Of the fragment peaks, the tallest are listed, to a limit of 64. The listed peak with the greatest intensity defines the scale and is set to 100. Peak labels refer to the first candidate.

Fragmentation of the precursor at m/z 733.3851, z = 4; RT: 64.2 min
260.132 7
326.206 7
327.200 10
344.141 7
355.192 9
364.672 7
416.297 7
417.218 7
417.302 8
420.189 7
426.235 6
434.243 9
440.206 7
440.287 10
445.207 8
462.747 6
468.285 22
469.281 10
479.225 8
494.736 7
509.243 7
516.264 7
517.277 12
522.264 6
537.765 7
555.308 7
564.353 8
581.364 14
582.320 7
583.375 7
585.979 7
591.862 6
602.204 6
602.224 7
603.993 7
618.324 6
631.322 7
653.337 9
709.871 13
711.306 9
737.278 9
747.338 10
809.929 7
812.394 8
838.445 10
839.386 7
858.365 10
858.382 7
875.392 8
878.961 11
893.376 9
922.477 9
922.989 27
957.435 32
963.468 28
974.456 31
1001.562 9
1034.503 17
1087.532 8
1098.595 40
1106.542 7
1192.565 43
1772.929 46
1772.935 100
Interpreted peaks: 416.297 = y3+ +IRK, 963.468 = y8+, 1034.503 = y9+ +A, 1192.565 = y11+ +SA, 653.337 = y12++ +I, 709.871 = y13++ +I, 809.929 = y15++ +TV, 838.445 = y16++ +G, 1772.935 = y17+ +P, 922.477 = y18++ +A, 517.277 = b4+, 631.322 = b5+ +N, 875.392 = b7+ +DE, 974.456 = b8+ +V, 1087.532 = b9+ +I, 445.207 = y7-NH3++, 509.243 = y9-NH3++, 364.672 = b6-H2O++, 858.365 = b7-NH3+, 957.435 = b8-NH3+, 479.225 = b8-NH3++, 581.364 = int. PGTVII
Putative peptide: QKYPNDEVIAPGTVIISAAGNC[+57.0215]TDIRK 0.99
Mods: carbamidomethylation on C22
Formula: C126H208N36O42S
Matched intensity: 48%
Bond coverage: 14 of 26
Protein match: Phosphoribosylformylglycinamidine synthase (purL, A5FAQ1)
Position in protein: 729-755
Organism: Flavobacterium johnsoniae
Precursor neutral mass: 2929.511 Da
Residues whose order the peaks leave open: Q1-P4, D6-E7, T13-V14, S17-A18, G20-D24, I25-K27

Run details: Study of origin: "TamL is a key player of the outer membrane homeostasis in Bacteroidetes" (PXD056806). Sample origin: Flavobacterium johnsoniae. Conditions of this sample: medium: CYE medium. Proteolytic enzyme: trypsin. The peptides were measured on timsTOF Pro.